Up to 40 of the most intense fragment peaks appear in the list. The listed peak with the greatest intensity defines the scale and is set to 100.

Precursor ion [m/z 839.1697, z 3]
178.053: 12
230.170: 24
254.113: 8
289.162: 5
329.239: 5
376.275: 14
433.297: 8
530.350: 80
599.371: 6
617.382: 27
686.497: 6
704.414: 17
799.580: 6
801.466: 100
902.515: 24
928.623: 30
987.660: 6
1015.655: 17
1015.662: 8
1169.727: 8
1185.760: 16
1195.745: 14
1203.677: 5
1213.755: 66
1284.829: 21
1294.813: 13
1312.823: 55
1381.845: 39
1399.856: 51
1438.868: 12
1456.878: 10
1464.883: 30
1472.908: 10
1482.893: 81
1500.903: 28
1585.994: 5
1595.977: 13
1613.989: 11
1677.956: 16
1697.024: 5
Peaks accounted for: 376.275 y1 +K[TMT6plex], 433.297 y2 +G, 530.350 y3 +P, 617.382 y4 +S, 704.414 y5 +S, 801.466 y6 +P, 902.515 y7 +T, 1203.677 y10 +STL, 329.239 b1 +[TMT6plex]-V, 686.497 b2 +K[TMT6plex], 799.580 b3 +L, 928.623 b4 +E, 1015.655 b5 +S, 1213.755 b7 +PT, 1312.823 b8 +V, 1399.856 b9 +S, 1500.903 b10 +T, 1613.989 b11 +L, 599.371 y4-H2O, 1195.745 b7-H2O, 1294.813 b8-H2O, 1381.845 b9-H2O, 1482.893 b10-H2O, 1595.977 b11-H2O, 1697.024 b12-H2O, 987.660 a5, 1185.760 a7, 1284.829 a8, 1472.908 a10, 1585.994 a11, 230.170 whole tag
Best candidate: [TMT6plex]-VK[TMT6plex]LESPTVSTLTPSSPGK[TMT6plex] [0.99]
Mods: a TMT 6/10/11-plex tag on the N-terminus, a TMT 6/10/11-plex tag on K2 and a TMT 6/10/11-plex tag on K18; Chemical formula: C104[13C]12H198N23[15N]3O34; Theoretical neutral mass: 2514.4877 Da; Precursor error: -0.2 ppm; Intensity explained: 88%; Cleavages seen: 16 of 17; Source protein: Pyrroline-5-carboxylate reductase 2 (PYCR2, Q96C36); Protein positions: 290-307; Taxon: Homo sapiens; Precursor neutral mass: 2514.487 Da

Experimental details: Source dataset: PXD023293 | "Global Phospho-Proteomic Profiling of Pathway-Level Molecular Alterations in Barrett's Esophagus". Biological source: Homo sapiens. Sample details: material: esophageal biopsy; multiplexed: Barrett's esophagus, paired adjacent normal and non-Barrett's control biopsies. The protease used was trypsin. Instrument: Q Exactive HF-X. Processing: isotope clusters collapsed and converted to charge 1; other peaks left as measured.